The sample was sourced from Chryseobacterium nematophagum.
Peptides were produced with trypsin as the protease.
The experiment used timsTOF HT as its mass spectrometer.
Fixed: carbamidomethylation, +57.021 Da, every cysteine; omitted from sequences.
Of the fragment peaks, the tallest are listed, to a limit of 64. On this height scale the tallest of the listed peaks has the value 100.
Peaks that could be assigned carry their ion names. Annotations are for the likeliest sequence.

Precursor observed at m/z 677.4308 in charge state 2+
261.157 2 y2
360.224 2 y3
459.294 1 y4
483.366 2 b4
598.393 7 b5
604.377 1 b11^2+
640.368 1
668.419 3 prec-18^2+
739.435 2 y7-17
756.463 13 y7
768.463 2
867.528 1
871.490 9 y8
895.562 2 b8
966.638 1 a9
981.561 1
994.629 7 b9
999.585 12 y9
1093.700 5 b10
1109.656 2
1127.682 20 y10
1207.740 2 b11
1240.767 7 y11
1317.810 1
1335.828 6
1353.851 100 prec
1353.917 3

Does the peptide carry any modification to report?
No, none to report.

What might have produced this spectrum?
ILKKDPSLVVNK
Probability correct: 99%